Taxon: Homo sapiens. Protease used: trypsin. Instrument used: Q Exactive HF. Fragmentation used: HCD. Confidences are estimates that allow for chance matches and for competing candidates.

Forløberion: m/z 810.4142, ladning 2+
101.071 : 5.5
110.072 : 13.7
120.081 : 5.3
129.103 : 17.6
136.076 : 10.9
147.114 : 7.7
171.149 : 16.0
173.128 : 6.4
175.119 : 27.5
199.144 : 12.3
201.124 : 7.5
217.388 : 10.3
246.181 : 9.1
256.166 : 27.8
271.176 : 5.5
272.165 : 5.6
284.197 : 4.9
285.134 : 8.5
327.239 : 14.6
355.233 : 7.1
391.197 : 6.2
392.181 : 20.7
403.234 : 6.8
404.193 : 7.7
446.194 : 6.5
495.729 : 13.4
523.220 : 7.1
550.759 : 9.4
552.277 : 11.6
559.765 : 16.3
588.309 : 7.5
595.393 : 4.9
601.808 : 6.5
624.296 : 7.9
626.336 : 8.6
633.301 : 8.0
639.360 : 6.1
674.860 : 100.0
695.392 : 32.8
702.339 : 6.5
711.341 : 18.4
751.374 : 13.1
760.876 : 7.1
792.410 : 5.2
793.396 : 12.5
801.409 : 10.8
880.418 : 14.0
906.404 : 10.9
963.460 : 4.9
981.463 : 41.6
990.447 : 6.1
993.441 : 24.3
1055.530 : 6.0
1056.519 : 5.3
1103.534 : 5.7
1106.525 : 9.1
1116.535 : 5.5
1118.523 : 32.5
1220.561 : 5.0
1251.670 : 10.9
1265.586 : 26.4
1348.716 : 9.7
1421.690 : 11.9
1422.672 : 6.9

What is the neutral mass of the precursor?
Multiplying (m/z − 1.00728) by 2 gives a neutral mass of 1618.814 Da.

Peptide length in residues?
Residue count: 14.

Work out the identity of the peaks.
175.119: y(1) +R, 588.309: y(5), 751.374: y(6) +Y, 880.418: y(7) +E, 981.463: y(8) +T, 1118.523: y(9) +H, 559.765: y(9)++, 1265.586: y(10) +F, 633.301: y(10)++, 1421.690: y(12) +GV, 711.341: y(12)++, 760.876: y(13)++ +V, 199.144: b(2) +VV, 256.166: b(3) +G, 355.233: b(4) +V, 639.360: b(6) +FH, 963.460: y(8)-H2O, 550.759: y(9)-H2O++, 624.296: y(10)-H2O++, 702.339: y(12)-H2O++, 171.149: a(2), 327.239: a(4), 801.409: precursor-H2O++, 285.134: internal FH, 403.234: internal VGVF, 110.072: immonium H, 120.081: immonium F, 136.076: immonium Y

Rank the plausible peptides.
VVGVFHTEYGELNR
Est. probability: 0.99
Other contenders: n/a

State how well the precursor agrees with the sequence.
From the calculated m/z, 810.4125, an error of +2.2 ppm follows.